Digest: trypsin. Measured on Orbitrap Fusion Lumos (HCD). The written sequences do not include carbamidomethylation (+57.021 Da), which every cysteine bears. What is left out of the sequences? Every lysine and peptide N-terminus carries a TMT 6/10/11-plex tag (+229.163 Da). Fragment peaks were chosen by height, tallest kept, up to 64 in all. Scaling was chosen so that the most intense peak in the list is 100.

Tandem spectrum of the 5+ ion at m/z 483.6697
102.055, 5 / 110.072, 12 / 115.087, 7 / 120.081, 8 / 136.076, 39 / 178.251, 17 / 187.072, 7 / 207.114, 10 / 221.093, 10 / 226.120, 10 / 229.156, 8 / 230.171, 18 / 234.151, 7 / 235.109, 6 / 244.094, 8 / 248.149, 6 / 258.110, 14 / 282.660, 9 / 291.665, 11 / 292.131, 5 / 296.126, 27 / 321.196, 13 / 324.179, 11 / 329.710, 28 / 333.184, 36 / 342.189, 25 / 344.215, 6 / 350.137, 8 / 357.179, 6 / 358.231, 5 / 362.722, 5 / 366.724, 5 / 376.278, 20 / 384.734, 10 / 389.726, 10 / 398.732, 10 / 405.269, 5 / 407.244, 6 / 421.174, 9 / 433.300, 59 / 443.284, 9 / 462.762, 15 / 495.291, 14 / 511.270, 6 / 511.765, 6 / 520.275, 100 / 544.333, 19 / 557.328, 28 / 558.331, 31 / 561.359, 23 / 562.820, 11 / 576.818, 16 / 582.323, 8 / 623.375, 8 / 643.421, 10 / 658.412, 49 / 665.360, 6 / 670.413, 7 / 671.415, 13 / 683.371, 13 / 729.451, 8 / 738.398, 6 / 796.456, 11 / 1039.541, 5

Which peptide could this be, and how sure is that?
#1 AGHSTIQDILAYGEAPQGK | 99%

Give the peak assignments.
376.278: y1+; 433.300: y2+; 561.359: y3+; 658.412: y4+; 329.710: y4++; 729.451: y5+; 358.231: b2+; 495.291: b3+; 248.149: b3++; 582.323: b4+; 291.665: b4++; 683.371: b5+; 342.189: b5++; 796.456: b6+; 398.732: b6++; 462.762: b7++; 1039.541: b8+; 520.275: b8++; 576.818: b9++; 544.333: y3-NH3+; 321.196: y4-NH3++; 282.660: b4-H2O++; 665.360: b5-H2O+; 333.184: b5-H2O++; 389.726: b6-H2O++; 511.270: b8-H2O++; 511.765: b8-NH3++; 187.072: internal GE; 207.114: internal AY-CO; 221.093: internal YG; 226.120: internal PQ; 235.109: internal AY; 244.094: internal QD; 258.110: internal GEA; 292.131: internal AYG; 350.137: internal YGE; 357.179: internal IQD; 421.174: internal AYGE; 102.055: E immonium; 110.072: H immonium; 136.076: Y immonium; 230.171: intact tag

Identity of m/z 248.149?
Ion b3++ is the peak at m/z 248.149: the first 3 residues (AGH), charge 2+.